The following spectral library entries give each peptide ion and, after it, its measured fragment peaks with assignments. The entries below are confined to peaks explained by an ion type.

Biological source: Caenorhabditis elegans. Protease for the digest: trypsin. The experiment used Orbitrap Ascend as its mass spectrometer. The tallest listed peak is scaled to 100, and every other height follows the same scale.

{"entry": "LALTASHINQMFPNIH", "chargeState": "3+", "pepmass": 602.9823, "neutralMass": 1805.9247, "mz": [110.071,120.081,156.077,157.133,185.128,212.103,215.139,269.161,298.213,325.188,480.256,525.291,525.794,625.810,627.325,669.325,704.844,705.342,746.368,746.857,755.366,758.361,802.904,803.398,811.909,838.421,847.426,1000.464,1049.576,1113.559,1337.645], "intensity": [28.9,30.3,70.5,82.5,60.5,16.6,16.2,13.4,10.0,9.0,89.9,9.0,10.1,11.6,34.6,11.6,23.8,27.4,17.9,11.8,66.3,14.6,10.8,23.0,100.0,9.8,48.9,27.5,10.1,12.5,8.8], "label": ["immonium H","immonium F","y1","a2","b2","internal-PN","internal-LT","y2","b3","internal-PNI","y4","b10^2+","b10^2+ M+1","y10^2+","y5","y11^2+","y12^2+","y12^2+ M+1","y13-H2O^2+","y13-NH3^2+","y13^2+","y6","y14-H2O^2+","y14-NH3^2+","y14^2+","y15-H2O^2+","y15^2+","y8","b10","y9","y11"]}
Confidence: 0.99